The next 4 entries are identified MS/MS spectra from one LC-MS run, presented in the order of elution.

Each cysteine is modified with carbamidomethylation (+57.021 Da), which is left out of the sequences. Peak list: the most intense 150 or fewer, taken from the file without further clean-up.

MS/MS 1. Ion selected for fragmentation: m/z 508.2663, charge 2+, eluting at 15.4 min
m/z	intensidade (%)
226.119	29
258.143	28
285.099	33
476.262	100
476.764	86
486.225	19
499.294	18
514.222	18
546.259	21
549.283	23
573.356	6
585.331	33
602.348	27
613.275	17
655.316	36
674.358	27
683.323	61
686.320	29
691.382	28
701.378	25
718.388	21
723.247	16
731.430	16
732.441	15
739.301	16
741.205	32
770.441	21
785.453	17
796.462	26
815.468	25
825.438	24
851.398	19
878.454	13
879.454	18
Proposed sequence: HM[+15.9949]VEVAVSK
P(correct): 90%
PTMs: oxidation on M2
Precursor error: +1.2 ppm
Observed mass: 1014.518 Da
Annotated peaks:
285.099: b2+
683.323: b6+
718.388: b7-CH4SO+
731.430: y7+
851.398: b8-H2O+
878.454: y8+

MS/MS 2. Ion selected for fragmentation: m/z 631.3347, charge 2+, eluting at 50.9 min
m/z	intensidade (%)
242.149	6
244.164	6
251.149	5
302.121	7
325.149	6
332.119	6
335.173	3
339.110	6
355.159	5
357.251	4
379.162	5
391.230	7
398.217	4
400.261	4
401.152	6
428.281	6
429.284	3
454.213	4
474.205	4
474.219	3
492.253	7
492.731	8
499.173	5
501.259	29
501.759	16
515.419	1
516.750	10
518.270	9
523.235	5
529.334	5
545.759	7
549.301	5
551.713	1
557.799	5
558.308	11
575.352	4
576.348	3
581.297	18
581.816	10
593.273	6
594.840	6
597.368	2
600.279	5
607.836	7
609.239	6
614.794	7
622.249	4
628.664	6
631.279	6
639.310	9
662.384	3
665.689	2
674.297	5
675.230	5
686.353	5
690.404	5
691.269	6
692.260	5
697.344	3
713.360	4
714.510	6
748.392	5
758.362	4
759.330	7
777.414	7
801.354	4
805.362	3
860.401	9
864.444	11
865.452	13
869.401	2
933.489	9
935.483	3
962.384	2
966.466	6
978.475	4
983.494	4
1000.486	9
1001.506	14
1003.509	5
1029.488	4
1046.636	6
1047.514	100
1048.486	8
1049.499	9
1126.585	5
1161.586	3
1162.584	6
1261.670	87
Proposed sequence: FIHSDLTGFPK
P(correct): 99%
PTMs: none
Precursor error: +3.6 ppm
Observed mass: 1260.655 Da
Annotated peaks:
244.164: y2+
391.230: y3+
398.217: b3+
492.253: y9-H2O++
501.259: y9++
501.759: y9++ 13C
549.301: y5+
557.799: y10++
600.279: b5+
662.384: y6+
713.360: b6+
777.414: y7+
864.444: y8+
983.494: y9-H2O+
1000.486: b9-H2O+
1001.506: y9+

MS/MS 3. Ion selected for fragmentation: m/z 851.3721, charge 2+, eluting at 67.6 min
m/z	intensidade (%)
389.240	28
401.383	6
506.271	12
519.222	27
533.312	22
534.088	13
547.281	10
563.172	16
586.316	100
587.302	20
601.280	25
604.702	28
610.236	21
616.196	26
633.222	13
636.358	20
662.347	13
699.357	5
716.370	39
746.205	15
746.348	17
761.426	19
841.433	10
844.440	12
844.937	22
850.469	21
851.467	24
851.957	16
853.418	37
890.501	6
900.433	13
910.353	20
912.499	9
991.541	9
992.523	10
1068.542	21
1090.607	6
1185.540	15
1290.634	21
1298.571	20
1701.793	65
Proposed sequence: MANSDDFCVCILEK
P(correct): 90%
PTMs: only the fixed ones
Precursor error: +5.2 ppm
Observed mass: 1700.730 Da
Annotated peaks:
389.240: y3+
616.196: b6-H2O+
662.347: y5+
761.426: y6+
1068.542: y8+
1298.571: y10+

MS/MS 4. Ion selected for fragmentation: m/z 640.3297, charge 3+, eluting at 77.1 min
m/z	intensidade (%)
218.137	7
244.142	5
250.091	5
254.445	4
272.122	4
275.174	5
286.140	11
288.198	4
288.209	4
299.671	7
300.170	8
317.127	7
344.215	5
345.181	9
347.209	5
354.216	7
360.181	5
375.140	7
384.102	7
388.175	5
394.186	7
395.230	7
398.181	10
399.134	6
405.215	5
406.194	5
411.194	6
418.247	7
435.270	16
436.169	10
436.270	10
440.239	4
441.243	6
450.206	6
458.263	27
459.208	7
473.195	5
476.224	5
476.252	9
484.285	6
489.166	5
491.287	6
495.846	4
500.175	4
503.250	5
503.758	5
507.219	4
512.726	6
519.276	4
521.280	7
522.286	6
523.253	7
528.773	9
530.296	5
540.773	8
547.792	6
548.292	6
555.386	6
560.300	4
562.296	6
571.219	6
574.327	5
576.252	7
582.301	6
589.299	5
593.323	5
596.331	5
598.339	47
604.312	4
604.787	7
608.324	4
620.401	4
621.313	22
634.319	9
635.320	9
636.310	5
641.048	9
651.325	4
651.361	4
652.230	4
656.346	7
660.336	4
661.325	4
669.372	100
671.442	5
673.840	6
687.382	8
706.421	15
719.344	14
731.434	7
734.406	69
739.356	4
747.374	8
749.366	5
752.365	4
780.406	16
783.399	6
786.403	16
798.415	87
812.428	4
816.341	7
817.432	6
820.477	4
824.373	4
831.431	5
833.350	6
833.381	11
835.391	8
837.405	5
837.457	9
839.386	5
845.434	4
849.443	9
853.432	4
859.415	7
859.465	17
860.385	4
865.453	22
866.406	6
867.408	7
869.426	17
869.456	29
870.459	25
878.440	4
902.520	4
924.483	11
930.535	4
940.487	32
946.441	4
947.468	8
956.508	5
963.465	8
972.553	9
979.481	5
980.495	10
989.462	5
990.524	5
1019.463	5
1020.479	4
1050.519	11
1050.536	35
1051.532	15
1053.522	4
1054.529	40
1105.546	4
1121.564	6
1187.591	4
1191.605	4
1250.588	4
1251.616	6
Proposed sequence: SKEIYLMNAAEAYFLR
P(correct): 99%
PTMs: none
Precursor error: +0.7 ppm
Observed mass: 1917.967 Da
Annotated peaks:
218.137: y3++
272.122: internal AAE
288.198: y2+
299.671: y4++
317.127: internal MNA
345.181: b3+
406.194: internal EIY
418.247: y3-NH3+
435.270: y3+
436.270: y3+ 13C
441.243: b4-NH3+
458.263: b4+
521.280: internal IYLM
598.339: y4+
621.313: b5+
634.319: parent-H2O+++
661.325: b12++
669.372: y5+
734.406: b6+
780.406: y6-H2O+
798.415: y6+
837.457: a7+
865.453: b7+
869.456: y7+
870.459: y7+ 13C
940.487: y8+
979.481: b8+
1050.536: b9+
1051.532: b9+ 13C
1054.529: y9+
1121.564: b10+
1250.588: b11+

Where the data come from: The specimen is from Flavobacterium johnsoniae. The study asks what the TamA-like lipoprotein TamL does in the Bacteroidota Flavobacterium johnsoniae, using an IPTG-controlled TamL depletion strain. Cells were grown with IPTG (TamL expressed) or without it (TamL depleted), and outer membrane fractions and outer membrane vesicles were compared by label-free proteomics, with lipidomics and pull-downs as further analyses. Sample conditions: medium: CYE medium. The proteins underwent trypsin digestion. Note that the instrument was timsTOF Pro.